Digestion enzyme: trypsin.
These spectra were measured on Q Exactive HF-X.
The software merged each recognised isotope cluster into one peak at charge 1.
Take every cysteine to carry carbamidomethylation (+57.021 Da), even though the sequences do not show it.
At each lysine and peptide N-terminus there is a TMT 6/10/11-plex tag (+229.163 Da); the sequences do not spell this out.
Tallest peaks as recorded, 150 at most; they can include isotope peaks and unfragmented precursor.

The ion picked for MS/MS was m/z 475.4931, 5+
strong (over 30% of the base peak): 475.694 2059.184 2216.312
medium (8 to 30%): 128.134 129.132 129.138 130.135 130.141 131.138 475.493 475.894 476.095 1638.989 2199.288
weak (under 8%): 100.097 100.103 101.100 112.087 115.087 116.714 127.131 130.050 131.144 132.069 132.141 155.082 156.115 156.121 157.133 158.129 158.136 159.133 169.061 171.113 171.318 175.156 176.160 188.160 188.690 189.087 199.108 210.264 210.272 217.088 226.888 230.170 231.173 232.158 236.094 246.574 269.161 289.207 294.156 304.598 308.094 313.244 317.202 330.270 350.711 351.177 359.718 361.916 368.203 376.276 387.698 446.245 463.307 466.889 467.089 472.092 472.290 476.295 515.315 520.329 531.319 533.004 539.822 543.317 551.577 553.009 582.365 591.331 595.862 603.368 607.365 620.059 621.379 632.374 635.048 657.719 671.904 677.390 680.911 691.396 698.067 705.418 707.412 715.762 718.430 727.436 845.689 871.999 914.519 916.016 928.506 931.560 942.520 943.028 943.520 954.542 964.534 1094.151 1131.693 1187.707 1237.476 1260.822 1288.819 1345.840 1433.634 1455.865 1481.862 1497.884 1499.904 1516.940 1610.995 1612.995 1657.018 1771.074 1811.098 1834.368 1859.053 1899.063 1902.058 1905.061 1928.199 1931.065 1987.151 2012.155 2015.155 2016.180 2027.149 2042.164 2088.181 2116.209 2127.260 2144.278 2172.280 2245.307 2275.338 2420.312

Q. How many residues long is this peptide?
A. The peptide has 15 residues.

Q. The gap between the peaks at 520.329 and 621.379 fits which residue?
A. The distance between the peaks is 101.050, which fits the residue mass of threonine (T), 101.048.

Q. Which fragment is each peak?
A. 112.087 [R-NH3 immonium], 127.131 [reporter], 128.134 [reporter], 129.132 [reporter], 129.138 [reporter], 130.135 [reporter], 130.141 [reporter], 131.138 [reporter], 131.144 [reporter], 132.141 [reporter iso1], 230.170 [cleaved tag], 231.173 [cleaved tag iso1], 232.158 [y2^2], 289.207 [a1], 317.202 [b1], 350.711 [y5-H2O^2], 359.718 [y5^2], 376.276 [y1], 446.245 [b2], 463.307 [y2], 472.092 [prec-NH3^5], 472.290 [prec-NH3^5 iso1], 475.493 [prec^5], 475.694 [prec^5 iso1], 475.894 [prec^5 iso2], 476.095 [prec^5 iso3], 520.329 [y3], 543.317 [y9^2], 603.368 [y4-H2O], 621.379 [y4], 718.430 [y5], 931.560 [b5], 1260.822 [a6], 1288.819 [b6], 1345.840 [b7], 1499.904 [b9], 1638.989 [b10-NH3], 1928.199 [y13]

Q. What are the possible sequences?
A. SEAGKKGPGRPTGSK
Posterior probability: 99%